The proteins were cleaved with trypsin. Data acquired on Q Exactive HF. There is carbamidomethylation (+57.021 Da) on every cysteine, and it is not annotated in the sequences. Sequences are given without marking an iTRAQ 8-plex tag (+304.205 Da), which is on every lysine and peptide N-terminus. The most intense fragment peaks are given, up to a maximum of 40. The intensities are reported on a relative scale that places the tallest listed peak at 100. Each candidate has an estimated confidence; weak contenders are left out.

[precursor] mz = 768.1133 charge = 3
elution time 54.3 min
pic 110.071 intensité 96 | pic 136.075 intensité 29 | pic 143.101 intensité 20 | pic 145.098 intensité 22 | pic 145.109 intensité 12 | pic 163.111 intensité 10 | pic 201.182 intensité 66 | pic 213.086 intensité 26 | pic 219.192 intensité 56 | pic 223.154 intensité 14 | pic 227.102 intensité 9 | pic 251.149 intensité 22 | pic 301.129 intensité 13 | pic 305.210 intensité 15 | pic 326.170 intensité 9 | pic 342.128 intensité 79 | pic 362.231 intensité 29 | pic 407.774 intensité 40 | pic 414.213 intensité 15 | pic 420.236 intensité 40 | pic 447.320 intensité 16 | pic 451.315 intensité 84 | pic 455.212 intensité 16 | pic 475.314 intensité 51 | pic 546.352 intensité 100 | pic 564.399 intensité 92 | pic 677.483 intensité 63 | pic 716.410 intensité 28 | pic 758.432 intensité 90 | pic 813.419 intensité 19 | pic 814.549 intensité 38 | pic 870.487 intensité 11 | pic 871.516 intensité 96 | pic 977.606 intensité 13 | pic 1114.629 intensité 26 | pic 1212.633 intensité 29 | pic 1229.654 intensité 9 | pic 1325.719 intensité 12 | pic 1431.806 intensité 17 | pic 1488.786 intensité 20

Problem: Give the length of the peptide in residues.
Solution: It contains 15 residues.

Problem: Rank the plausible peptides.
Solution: GLAPDIPEDLYHLIK (prob. 99%)

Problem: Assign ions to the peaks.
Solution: 546.35 -> b3 | 871.52 -> b6 | 110.07 -> H immonium | 564.40 -> y2 | 758.43 -> b5 | 451.32 -> y1 | 342.13 -> int. PED | 677.48 -> y3 | 475.31 -> b2 | 407.77 -> y4^2 | 814.55 -> y4 | 136.08 -> Y immonium | 362.23 -> b1 | 1212.63 -> b9 | 716.41 -> y9^2 | 213.09 -> int. PD | 251.15 -> int. HL | 1488.79 -> b11 | 813.42 -> b12^2 | 1431.81 -> y9 | 447.32 -> a2 | 455.21 -> int. DIPE | 305.21 -> tag ion | 414.21 -> int. LYH | 223.15 -> int. HL-28 | 301.13 -> int. YH | 977.61 -> y5 | 1325.72 -> b10 | 326.17 -> int. PDI | 227.10 -> int. PE

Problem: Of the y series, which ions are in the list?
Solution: y1, y2, y3, y4, y5 and y9.

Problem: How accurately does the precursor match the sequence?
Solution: By calculation the m/z is 768.1137, which means an error of -0.6 ppm.